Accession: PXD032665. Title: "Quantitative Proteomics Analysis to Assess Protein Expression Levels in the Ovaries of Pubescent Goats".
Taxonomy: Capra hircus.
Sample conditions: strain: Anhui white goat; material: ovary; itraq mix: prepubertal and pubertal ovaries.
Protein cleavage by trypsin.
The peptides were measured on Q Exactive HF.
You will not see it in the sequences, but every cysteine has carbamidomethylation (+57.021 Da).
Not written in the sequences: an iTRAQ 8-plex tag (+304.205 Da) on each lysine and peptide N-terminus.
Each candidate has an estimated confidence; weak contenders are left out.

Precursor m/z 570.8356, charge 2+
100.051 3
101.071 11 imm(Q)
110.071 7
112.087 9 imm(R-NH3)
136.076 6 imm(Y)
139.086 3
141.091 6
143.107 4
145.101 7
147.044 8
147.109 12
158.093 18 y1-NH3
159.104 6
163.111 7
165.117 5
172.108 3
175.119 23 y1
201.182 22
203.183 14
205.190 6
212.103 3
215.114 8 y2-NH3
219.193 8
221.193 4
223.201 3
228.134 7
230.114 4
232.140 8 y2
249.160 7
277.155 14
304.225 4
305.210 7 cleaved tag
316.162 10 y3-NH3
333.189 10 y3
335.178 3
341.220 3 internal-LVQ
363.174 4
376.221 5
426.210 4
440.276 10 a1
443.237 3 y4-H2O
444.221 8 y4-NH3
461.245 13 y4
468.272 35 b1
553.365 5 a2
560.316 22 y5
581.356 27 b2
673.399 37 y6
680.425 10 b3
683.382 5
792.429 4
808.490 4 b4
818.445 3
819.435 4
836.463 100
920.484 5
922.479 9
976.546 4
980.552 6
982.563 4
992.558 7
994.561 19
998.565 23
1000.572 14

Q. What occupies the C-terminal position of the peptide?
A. Arginine, symbol R.

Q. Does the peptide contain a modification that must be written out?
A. No modifications to list.

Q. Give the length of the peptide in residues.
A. Length: 7 residues.

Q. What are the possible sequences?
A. YLVQTGR
Estimated confidence: 99%
Could also be: n/a

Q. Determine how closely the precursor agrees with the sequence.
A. With a calculated m/z of 570.8376, the error comes to -3.4 ppm.

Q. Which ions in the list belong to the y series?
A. y1, y2, y3, y4, y5 and y6.

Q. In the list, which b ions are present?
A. b1, b2, b3 and b4.

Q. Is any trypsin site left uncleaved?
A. There are none.